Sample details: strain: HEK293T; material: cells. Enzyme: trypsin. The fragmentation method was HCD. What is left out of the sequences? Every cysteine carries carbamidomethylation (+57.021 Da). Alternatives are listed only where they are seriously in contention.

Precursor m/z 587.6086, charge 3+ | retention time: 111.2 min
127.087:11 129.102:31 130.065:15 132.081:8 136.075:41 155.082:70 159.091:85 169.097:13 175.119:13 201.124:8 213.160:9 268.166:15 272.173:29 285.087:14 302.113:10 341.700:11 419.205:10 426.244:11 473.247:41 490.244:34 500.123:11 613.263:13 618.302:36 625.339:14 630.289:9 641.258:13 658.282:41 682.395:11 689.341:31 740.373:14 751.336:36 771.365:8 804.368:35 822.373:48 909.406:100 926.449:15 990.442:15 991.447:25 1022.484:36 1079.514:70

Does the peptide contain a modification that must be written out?
Yes, it carries oxidation on M12.

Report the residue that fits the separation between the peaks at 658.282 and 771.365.
The spacing comes out at 113.083. That corresponds to leucine or isoleucine (L/I), residue mass 113.084.

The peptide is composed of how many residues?
The peptide is 14 residues long.

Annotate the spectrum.
175.119 y1 +R, 272.173 y2 +P, 419.205 y3 +M[Oxidation], 490.244 y4 +A, 618.302 y5 +Q, 689.341 y6 +A, 804.368 y7 +D, 990.442 y8 +W, 658.282 b5, 771.365 b6 +I, 426.244 y4-CH4SO, 625.339 y6-CH4SO, 740.373 y7-CH4SO, 926.449 y8-CH4SO, 641.258 b5-NH3, 630.289 a5, 159.091 W immonium

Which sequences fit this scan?
WEDNIIWDAQAM[Oxidation]PR (strong, 95%)

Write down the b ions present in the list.
b5 and b6.

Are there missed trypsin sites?
No missed sites.